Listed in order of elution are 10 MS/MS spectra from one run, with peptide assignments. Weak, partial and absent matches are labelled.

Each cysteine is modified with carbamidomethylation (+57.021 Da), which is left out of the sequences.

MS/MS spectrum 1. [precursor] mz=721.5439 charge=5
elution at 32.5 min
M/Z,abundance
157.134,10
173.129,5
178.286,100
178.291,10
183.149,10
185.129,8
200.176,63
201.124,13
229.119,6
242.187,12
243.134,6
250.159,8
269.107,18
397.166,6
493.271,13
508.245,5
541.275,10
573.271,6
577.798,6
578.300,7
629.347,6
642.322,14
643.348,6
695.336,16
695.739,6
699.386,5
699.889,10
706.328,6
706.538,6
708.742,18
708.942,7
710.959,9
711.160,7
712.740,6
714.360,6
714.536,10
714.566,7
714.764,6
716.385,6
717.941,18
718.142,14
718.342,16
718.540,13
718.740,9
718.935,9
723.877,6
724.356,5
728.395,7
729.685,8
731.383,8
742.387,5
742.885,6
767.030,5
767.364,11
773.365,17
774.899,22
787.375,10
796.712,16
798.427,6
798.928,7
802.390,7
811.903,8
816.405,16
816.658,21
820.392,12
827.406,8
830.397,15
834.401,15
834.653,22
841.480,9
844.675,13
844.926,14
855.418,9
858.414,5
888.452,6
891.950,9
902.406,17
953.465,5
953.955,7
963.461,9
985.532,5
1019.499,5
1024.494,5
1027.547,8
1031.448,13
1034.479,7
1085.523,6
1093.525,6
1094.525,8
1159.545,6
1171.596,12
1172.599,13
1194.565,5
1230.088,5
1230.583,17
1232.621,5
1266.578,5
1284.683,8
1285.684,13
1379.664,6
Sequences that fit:
- MHQFDKVEM[Oxidation]VQIVRPEDSMAALEEMTGHAEK via the M+1 peak 65%
- MHQFDKVEMVQIVRPEDSM[Oxidation]AALEEMTGHAEK via the M+1 peak 25%
From protein: Serine--tRNA ligase (serS, P0A8L3); Measured neutral mass: 3602.683 Da (M+1 peak)
Matched peaks (best match):
  269.107 b2
  397.166 b3
  541.275 y5
  642.322 y6
  717.941 prec-NH3 5+
  718.142 prec-NH3 5+ iso1
  718.342 prec-NH3 5+ iso2
  718.540 prec-NH3 5+ iso3
  773.365 y7
  796.712 b20 3+
  820.392 b21 3+
  902.406 y8
  1031.448 y9
  1093.525 b18 2+
  1194.565 b20 2+
  1230.088 b21 2+
  1230.583 b21 2+ iso1

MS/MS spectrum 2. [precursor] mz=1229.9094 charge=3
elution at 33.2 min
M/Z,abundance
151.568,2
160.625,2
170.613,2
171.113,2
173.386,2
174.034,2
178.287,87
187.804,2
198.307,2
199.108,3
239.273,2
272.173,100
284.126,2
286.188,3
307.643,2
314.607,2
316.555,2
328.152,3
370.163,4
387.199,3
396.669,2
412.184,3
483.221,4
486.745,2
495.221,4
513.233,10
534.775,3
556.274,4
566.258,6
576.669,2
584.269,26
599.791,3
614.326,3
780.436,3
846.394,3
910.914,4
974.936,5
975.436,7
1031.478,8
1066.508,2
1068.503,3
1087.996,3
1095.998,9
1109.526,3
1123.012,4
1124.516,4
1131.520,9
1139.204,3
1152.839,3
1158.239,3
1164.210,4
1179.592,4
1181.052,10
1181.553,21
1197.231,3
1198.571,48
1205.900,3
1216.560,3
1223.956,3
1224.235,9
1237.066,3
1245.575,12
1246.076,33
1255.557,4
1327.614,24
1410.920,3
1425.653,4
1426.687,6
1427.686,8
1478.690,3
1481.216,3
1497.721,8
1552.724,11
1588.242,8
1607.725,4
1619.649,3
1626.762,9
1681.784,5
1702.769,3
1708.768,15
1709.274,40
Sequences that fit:
- TPEGQAPE[Methyl]EIIMDQHEEIEAVEPEASAEQVDPR 45%
- TPEGQAPEE[Methyl]IIMDQHEEIEAVEPEASAEQVDPR 45%
From protein: Protein GrpE (grpE, Q7ABI1); Measured neutral mass: 3686.706 Da
Matched peaks (best match):
  171.113 a2
  199.108 b2
  272.173 y2
  284.126 int. PEG
  328.152 b3
  370.163 int. PE[Methyl]E
  387.199 y3
  412.184 int. PEGQ
  483.221 int. PEGQA
  486.745 y9 2+
  495.221 b5-H2O
  513.233 b5
  556.274 a6
  566.258 b6-H2O
  584.269 b6
  599.791 y11 2+
  614.326 y5
  974.936 b17 2+
  975.436 b17 2+ iso1
  1031.478 b18 2+
  1066.508 b10
  1095.998 b19 2+
  1123.012 b20-NH3 2+
  1131.520 b20 2+
  1179.592 b11
  1181.052 b21 2+
  1181.553 y11-NH3
  1198.571 y11
  1224.235 prec-NH3 3+
  1237.066 b22-NH3 2+
  1245.575 b22 2+
  1246.076 b22 2+ iso1
  1327.614 y12
  1425.653 b13
  1426.687 y13
  1427.686 y13 iso1
  1497.721 y14
  1552.724 y27 2+
  1588.242 y28 2+
  1626.762 y15
  1708.768 b31 2+
  1709.274 b31 2+ iso1

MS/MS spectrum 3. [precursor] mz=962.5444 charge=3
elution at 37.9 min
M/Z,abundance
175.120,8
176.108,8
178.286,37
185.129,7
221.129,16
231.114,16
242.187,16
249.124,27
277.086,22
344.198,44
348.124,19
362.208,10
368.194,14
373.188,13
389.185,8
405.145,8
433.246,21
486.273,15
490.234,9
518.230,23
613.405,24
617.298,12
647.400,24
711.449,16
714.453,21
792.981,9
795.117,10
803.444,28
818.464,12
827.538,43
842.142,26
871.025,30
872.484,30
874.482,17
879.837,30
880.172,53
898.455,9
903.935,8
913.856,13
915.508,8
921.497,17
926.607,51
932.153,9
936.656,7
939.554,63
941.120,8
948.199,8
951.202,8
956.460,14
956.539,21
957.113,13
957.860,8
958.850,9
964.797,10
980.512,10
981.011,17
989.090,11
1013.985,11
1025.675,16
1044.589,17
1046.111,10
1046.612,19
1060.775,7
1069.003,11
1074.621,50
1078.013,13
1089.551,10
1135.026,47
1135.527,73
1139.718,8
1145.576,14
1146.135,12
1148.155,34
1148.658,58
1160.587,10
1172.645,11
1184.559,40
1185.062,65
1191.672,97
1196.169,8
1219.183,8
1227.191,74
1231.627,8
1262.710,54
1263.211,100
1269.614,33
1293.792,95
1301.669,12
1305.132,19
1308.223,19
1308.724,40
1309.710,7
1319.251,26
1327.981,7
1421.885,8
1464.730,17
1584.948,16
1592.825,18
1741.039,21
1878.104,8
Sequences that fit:
- FTIAASFGNVHGVYKPGNVVLTPTILR[Methyl] 55%
Measured neutral mass: 2884.611 Da
Matched peaks:
  185.129 int. IA
  221.129 a2
  231.114 b2-H2O
  249.124 b2
  344.198 b3-H2O
  362.208 b3
  368.194 int. PGNV
  433.246 b4
  486.273 b5-H2O
  613.405 y5
  647.400 y12 2+
  711.449 y13 2+
  714.453 y6
  792.981 y14 2+
  827.538 y7
  842.142 y24 3+
  871.025 y16 2+
  879.837 y25 3+
  880.172 y25 3+ iso1
  926.607 y8
  939.554 y17 2+
  956.539 prec-H2O 3+
  980.512 b19 2+
  981.011 b19 2+ iso1
  989.090 y18 2+
  1025.675 y9
  1046.111 y19 2+
  1046.612 y19 2+ iso1
  1074.621 y20 2+
  1139.718 y10
  1145.576 b11
  1148.155 y21 2+
  1148.658 y21 2+ iso1
  1191.672 y22 2+
  1227.191 y23 2+
  1262.710 y24 2+
  1263.211 y24 2+ iso1
  1293.792 y12
  1301.669 b13
  1319.251 y25 2+
  1421.885 y13
  1464.730 b14
  1584.948 y14
  1592.825 b15
  1741.039 y16
  1878.104 y17

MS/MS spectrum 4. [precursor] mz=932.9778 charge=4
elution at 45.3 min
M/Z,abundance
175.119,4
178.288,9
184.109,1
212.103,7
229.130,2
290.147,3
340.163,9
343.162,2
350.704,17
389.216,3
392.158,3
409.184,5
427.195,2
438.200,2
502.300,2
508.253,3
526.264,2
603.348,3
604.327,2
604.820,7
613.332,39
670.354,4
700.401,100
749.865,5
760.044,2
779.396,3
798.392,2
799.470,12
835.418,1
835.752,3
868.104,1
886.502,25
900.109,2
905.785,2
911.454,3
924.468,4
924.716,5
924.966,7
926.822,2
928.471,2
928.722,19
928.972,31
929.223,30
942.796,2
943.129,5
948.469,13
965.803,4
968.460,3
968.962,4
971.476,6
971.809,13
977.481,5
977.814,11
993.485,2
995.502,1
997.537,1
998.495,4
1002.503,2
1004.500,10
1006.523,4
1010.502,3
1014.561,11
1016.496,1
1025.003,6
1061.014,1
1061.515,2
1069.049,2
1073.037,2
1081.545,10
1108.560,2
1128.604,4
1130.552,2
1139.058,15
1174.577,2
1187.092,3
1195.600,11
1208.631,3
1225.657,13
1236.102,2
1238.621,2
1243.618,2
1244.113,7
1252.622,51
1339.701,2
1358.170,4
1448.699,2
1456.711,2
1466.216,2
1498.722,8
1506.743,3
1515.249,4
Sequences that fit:
- GVSFEIEHVE[Methyl]KDNPPQDLIDLNPNQSVPTLVDR 45%
- GVSFEIEHVEKD[Methyl]NPPQDLIDLNPNQSVPTLVDR 20%
- GVSFEIEHVEK[Methyl]DNPPQDLIDLNPNQSVPTLVDR 5%
- GVSFE[Methyl]IEHVEKDNPPQDLIDLNPNQSVPTLVDR 5%
Measured neutral mass: 3727.882 Da
Matched peaks (best match):
  175.119 y1
  184.109 int. NP-CO
  212.103 int. NP
  290.147 y2
  340.163 int. PNQ
  343.162 int. DLN
  350.704 y6 2+
  389.216 y3
  427.195 int. PNQS
  438.200 int. PPQD
  502.300 y4
  526.264 int. PNQSV
  603.348 y5
  604.327 y11-H2O 2+
  604.820 y11-NH3 2+
  613.332 y11 2+
  670.354 y12 2+
  700.401 y6
  749.865 b13 2+
  798.392 b14 2+
  799.470 y7
  835.418 b22 3+
  835.752 b22 3+ iso1
  886.502 y8
  905.785 b24 3+
  928.471 prec-H2O 4+
  928.722 prec-NH3 4+
  928.972 prec-NH3 4+ iso1
  929.223 prec-NH3 4+ iso2
  948.469 b25 3+
  968.460 b17 2+
  968.962 b17 2+ iso1
  977.481 b26 3+
  977.814 b26 3+ iso1
  997.537 y9-NH3
  998.495 b9
  1010.502 b27 3+
  1014.561 y9
  1016.496 b18-NH3 2+
  1025.003 b18 2+
  1073.037 b19-NH3 2+
  1081.545 b19 2+
  1128.604 y10
  1130.552 b20-NH3 2+
  1139.058 b20 2+
  1187.092 b21-NH3 2+
  1195.600 b21 2+
  1208.631 y11-NH3
  1225.657 y11
  1243.618 b22-H2O 2+
  1244.113 b22-NH3 2+
  1252.622 b22 2+
  1339.701 y12
  1358.170 b24 2+
  1456.711 b26-H2O 2+
  1498.722 b13
  1506.743 b27-NH3 2+
  1515.249 b27 2+

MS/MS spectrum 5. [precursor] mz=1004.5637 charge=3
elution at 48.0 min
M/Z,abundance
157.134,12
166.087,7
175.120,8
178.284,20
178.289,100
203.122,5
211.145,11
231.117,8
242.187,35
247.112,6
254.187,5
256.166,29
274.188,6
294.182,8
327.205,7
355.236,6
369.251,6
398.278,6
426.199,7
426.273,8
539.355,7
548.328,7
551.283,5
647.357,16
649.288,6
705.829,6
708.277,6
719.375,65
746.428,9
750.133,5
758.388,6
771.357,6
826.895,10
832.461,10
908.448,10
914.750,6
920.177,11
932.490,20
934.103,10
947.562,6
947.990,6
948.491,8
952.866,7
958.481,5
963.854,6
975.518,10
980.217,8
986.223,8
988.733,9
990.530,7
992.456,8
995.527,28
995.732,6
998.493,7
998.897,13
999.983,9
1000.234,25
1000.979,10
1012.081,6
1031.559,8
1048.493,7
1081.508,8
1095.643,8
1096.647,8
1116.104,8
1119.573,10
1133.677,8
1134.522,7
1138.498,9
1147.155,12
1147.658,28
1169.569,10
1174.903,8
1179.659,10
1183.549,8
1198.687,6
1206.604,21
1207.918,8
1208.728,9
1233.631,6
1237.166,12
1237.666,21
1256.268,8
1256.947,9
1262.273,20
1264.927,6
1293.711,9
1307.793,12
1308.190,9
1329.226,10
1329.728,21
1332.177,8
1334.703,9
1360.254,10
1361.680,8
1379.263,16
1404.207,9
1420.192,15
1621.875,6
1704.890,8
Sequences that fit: unknown
Measured neutral mass: 3010.669 Da

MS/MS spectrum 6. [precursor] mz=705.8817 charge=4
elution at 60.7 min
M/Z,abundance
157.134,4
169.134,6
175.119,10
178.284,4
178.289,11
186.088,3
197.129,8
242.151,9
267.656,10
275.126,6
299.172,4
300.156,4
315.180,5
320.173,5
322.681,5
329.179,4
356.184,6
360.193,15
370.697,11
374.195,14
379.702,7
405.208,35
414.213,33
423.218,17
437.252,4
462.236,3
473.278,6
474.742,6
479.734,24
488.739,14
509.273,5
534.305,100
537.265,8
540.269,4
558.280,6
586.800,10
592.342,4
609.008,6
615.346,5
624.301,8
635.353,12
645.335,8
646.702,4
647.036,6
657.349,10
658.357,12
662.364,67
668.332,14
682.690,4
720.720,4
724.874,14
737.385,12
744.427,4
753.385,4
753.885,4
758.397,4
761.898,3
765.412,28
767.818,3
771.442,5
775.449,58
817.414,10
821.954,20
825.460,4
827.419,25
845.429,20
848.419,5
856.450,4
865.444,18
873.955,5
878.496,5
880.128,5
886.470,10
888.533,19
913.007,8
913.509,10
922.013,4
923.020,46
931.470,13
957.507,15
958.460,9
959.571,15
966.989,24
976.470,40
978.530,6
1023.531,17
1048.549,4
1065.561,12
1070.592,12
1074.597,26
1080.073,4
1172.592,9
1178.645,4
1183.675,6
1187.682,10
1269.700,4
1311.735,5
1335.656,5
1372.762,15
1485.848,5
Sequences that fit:
- HHVPSVTSMPVYLGQLDALLQPYVR 99%
Modified residues: none; Chemical formula: C129H202N34O35S; Matched intensity: 73%; Cleavages seen: 21 of 24; From protein: Uncharacterized protein YjjI (yjjI, P37342); Measured neutral mass: 2819.498 Da; Order not shown by the fragments: P4-S5, Y23-V24
Matched peaks:
  169.134 int. VP-CO
  175.119 y1
  186.088 int. GQ
  197.129 int. VP
  242.151 int. QL
  267.656 y4 2+
  275.126 b2
  299.172 int. LGQ
  300.156 int. LDA
  320.173 b6-H2O 2+
  329.179 b6 2+
  356.184 b3-H2O
  360.193 int. PVY
  370.697 b7-H2O 2+
  374.195 b3
  379.702 b7 2+
  414.213 b8-H2O 2+
  423.218 b8 2+
  437.252 y3
  462.236 int. YLGQ
  473.278 int. PVYL
  479.734 b9-H2O 2+
  488.739 b9 2+
  534.305 y4
  537.265 b10 2+
  540.269 b5-H2O
  558.280 b5
  586.800 b11 2+
  645.335 y5-NH3
  657.349 b6
  658.357 int. PVYLGQ
  662.364 y5
  668.332 b12 2+
  682.690 b19 3+
  724.874 b13 2+
  753.385 b14 2+
  753.885 b14 2+ iso1
  758.397 b7
  775.449 y6
  817.414 b15 2+
  827.419 b8-H2O
  845.429 b8
  865.444 b16-NH3 2+
  873.955 b16 2+
  888.533 y7
  923.020 y16 2+
  931.470 b17 2+
  958.460 b9-H2O
  959.571 y8
  966.989 b18 2+
  976.470 b9
  1023.531 b19 2+
  1074.597 y9
  1080.073 b20 2+
  1172.592 b11
  1187.682 y10
  1335.656 b12
  1372.762 y12
  1485.848 y13

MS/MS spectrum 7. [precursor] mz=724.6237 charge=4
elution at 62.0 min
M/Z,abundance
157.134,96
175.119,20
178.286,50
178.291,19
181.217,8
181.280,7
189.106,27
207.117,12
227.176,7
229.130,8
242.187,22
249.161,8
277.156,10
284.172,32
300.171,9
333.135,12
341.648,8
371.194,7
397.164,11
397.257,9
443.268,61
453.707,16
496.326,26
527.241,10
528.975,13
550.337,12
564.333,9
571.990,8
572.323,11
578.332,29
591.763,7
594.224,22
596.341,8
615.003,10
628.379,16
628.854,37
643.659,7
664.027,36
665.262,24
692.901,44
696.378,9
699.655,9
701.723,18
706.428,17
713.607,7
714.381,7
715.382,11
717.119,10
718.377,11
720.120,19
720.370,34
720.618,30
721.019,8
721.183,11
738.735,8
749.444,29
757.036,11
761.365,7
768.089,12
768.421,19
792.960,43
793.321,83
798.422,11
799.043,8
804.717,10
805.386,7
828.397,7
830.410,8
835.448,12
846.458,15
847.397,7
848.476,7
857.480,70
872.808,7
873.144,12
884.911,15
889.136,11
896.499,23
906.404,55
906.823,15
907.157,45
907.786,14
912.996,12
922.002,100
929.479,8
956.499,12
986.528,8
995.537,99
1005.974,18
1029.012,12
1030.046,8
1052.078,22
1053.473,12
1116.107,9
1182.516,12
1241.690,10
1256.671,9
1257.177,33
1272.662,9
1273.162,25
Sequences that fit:
- M[Oxidation]TES[Dehydrated]FAQLFEESLKEIETRPGSIVR 35%
- M[Oxidation]T[Dehydrated]ESFAQLFEESLKEIETRPGSIVR 30%
- M[Oxidation]TE[Dehydrated]SFAQLFEESLKEIETRPGSIVR 25%
From protein: Small ribosomal subunit protein bS1 (rpsA, P0AG69); Measured neutral mass: 2894.466 Da
Matched peaks (best match):
  175.119 y1
  242.187 int. LK
  443.268 y8 2+
  528.975 y14 3+
  564.333 y10 2+
  571.990 y15 3+
  572.323 y15 3+ iso1
  594.224 b5
  615.003 y16 3+
  628.379 y6
  628.854 y11 2+
  664.027 y17 3+
  665.262 b6
  692.901 y12 2+
  701.723 y18 3+
  720.120 prec-H2O 4+
  720.370 prec-NH3 4+
  720.618 prec-NH3 4+ iso1
  749.444 y13 2+
  768.089 y20 3+
  768.421 y20 3+ iso1
  792.960 y14 2+
  793.321 b7
  848.476 y15-H2O 2+
  857.480 y15 2+
  884.911 b15 2+
  906.404 b8
  907.786 b24 3+
  912.996 y16-H2O 2+
  922.002 y16 2+
  986.528 y17-H2O 2+
  995.537 y17 2+
  1005.974 b17 2+
  1052.078 y18 2+
  1053.473 b9
  1116.107 y19 2+
  1182.516 b10

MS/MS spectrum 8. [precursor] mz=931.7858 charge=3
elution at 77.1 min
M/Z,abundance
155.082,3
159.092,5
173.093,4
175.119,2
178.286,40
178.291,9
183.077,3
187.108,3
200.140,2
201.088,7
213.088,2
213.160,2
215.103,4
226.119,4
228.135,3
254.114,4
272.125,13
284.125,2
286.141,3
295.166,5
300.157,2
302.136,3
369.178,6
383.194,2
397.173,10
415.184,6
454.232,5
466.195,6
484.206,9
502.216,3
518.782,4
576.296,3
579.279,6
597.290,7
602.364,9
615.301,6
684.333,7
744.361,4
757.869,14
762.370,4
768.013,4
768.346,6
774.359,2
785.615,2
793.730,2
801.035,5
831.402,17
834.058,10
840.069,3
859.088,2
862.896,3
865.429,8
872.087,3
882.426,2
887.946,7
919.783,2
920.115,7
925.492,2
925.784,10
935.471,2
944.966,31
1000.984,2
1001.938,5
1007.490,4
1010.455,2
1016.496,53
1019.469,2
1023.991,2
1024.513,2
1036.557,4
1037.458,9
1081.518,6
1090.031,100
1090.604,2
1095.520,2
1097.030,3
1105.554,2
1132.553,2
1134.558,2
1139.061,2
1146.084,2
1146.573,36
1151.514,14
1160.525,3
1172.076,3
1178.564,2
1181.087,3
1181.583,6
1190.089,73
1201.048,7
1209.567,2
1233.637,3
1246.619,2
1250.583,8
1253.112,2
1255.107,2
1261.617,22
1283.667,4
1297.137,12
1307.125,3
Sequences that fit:
- EAAE[Methyl]SLFE[Methyl]NLFFSEDRYDLSAVGR 90%
Modified residues: methylation on E4 and methylation on E8; Chemical formula: C125H185N31O42; Matched intensity: 68%; Cleavages seen: 15 of 23; From protein: DNA-directed RNA polymerase subunit beta (rpoB, P0A8V4); Measured neutral mass: 2792.336 Da; Order not shown by the fragments: E1-A2, S13-E14, R16-D18, L19-G23
Matched peaks:
  173.093 a2
  175.119 y1
  183.077 b2-H2O
  187.108 int. AE[Methyl]-CO
  200.140 int. NL-CO
  201.088 b2
  215.103 int. AE[Methyl]
  228.135 int. NL
  254.114 b3-H2O
  272.125 b3
  284.125 int. AE[Methyl]S-H2O
  286.141 int. AAE[Methyl]
  302.136 int. AE[Methyl]S
  397.173 b4-H2O
  415.184 b4
  484.206 b5-H2O
  502.216 b5
  518.782 y9 2+
  576.296 y10 2+
  597.290 b6-H2O
  602.364 y6
  615.301 b6
  684.333 y12 2+
  744.361 b7-H2O
  757.869 y13 2+
  762.370 b7
  831.402 y14 2+
  887.946 y15 2+
  925.784 prec-H2O 3+
  944.966 y16 2+
  1007.490 y17-H2O 2+
  1016.496 y17 2+
  1019.469 b9
  1036.557 y9
  1081.518 y18-NH3 2+
  1090.031 y18 2+
  1132.553 b10
  1134.558 y10-NH3
  1146.573 y19 2+
  1181.087 y20-H2O 2+
  1181.583 y20-NH3 2+
  1190.089 y20 2+
  1253.112 y21-NH3 2+
  1261.617 y21 2+
  1297.137 y22 2+

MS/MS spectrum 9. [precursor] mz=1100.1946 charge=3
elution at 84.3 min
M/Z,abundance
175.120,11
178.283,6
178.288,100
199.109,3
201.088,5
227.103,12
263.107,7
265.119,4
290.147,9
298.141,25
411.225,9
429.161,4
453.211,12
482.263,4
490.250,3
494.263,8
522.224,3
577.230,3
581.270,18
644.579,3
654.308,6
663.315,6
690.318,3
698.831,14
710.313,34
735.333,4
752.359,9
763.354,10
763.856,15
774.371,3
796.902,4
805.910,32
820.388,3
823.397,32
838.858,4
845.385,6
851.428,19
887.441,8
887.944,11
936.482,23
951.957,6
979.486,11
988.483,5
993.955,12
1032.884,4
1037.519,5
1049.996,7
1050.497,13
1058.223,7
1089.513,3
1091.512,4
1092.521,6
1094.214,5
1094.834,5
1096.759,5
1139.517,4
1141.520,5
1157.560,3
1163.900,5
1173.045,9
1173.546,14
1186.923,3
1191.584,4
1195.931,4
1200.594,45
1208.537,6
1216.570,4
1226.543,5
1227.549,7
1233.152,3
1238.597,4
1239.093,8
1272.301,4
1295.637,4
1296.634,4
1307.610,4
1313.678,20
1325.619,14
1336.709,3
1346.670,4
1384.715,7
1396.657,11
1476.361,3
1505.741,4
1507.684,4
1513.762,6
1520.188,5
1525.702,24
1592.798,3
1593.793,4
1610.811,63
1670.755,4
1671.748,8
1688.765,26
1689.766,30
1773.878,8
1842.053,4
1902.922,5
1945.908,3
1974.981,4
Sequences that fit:
- IED[Dehydrated]GINQVQCSVAEYPEAITYLLEQYDR 50%
- IE[Dehydrated]DGINQVQCSVAEYPEAITYLLEQYDR 35%
From protein: RNA polymerase sigma factor RpoD (rpoD, P00579); Measured neutral mass: 3297.562 Da
Matched peaks (best match):
  175.120 y1
  199.109 int. PE-CO
  201.088 int. AE
  227.103 int. PE
  265.119 int. TY
  290.147 y2
  298.141 int. PEA
  411.225 int. PEAI
  453.211 y3
  581.270 y4
  710.313 y5
  735.333 b7-NH3
  752.359 b7
  796.902 y13-H2O 2+
  805.910 y13 2+
  823.397 y6
  851.428 b8
  887.441 y14 2+
  887.944 y14 2+ iso1
  936.482 y7
  951.957 y15 2+
  979.486 b9
  1139.517 b10
  1200.594 y9
  1208.537 b11-H2O
  1226.543 b11
  1227.549 b11 iso1
  1307.610 b12-H2O
  1313.678 y10
  1325.619 b12
  1384.715 y11
  1396.657 b13
  1507.684 b14-H2O
  1513.762 y12
  1525.702 b14
  1592.798 y13-H2O
  1593.793 y13-NH3
  1610.811 y13
  1670.755 b15-H2O
  1671.748 b15-NH3
  1688.765 b15
  1689.766 b15 iso1
  1773.878 y14
  1902.922 y15

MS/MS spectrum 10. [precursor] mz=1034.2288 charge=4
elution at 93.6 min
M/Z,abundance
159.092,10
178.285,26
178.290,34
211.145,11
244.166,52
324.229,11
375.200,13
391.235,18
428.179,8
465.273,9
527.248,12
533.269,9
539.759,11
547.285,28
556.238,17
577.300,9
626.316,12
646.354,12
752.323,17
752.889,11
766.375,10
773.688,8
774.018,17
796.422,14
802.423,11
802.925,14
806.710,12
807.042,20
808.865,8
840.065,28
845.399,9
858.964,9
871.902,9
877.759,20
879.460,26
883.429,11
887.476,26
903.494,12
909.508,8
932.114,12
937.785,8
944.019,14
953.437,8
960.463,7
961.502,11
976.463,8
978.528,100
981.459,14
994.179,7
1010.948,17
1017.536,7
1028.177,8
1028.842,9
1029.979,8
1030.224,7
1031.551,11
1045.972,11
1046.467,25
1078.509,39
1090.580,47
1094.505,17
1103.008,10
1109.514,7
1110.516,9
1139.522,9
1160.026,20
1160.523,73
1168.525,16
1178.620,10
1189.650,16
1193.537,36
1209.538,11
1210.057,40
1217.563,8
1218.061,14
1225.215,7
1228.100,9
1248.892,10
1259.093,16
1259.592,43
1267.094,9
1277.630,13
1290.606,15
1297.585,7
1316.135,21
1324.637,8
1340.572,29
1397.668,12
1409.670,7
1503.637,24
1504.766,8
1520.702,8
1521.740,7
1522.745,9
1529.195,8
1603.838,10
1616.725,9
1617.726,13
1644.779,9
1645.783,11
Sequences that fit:
- TYLN[Deamidated]GDHVTHPDFMLYDALDVVLYM[Oxidation]DPMCLDAFPK 80%
Measured neutral mass: 4132.886 Da
Matched peaks:
  244.166 y2
  391.235 y3
  539.759 y9 2+
  577.300 y5
  752.323 y12 2+
  774.018 b20 3+
  807.042 b21 3+
  808.865 y13 2+
  840.065 b22 3+
  871.902 b15 2+
  877.759 b23 3+
  932.114 b24 3+
  953.437 b16 2+
  981.459 y8
  1010.948 b17 2+
  1029.979 prec-NH3 4+
  1030.224 prec-NH3 4+ iso1
  1046.467 b18 2+
  1078.509 y9
  1094.505 b19-NH3 2+
  1103.008 b19 2+
  1139.522 b10
  1160.523 b20 2+
  1193.537 y10
  1210.057 b21 2+
  1259.592 b22 2+
  1290.606 y33 3+
  1297.585 b33 3+
  1316.135 b23 2+
  1340.572 y11
  1397.668 b24 2+
  1503.637 y12
  1616.725 y13
  1617.726 y13 iso1

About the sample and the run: The origin of the sample is Escherichia coli. Experimental condition: fraction: peptide SEC fraction 6. Proteolytic enzyme: trypsin. Instrument used: Orbitrap Fusion Lumos. Fragmentation used: HCD.